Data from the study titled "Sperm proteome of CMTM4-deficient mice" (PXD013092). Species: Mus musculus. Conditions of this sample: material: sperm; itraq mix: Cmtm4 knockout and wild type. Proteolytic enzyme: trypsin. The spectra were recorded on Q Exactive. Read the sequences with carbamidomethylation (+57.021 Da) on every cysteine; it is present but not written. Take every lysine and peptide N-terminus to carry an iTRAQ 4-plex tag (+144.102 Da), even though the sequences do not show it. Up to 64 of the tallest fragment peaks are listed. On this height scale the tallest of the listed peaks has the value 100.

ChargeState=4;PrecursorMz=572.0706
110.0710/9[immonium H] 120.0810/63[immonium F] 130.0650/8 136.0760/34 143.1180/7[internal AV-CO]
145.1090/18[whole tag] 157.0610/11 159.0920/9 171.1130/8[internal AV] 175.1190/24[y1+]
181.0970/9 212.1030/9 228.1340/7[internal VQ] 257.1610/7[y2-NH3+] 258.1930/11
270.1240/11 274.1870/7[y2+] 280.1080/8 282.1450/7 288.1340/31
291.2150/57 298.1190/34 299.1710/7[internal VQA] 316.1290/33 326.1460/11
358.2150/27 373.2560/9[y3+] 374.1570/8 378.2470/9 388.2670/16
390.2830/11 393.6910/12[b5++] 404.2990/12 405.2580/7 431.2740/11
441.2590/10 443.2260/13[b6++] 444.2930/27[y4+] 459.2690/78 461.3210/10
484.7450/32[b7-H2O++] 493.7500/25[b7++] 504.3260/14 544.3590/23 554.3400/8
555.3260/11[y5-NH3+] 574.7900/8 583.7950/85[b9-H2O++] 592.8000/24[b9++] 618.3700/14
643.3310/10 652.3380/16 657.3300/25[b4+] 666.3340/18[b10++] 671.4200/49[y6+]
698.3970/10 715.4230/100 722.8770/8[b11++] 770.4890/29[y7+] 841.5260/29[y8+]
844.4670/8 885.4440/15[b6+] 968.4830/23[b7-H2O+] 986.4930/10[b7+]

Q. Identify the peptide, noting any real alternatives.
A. HHHTEVTPTFIAVVQAVVR (high)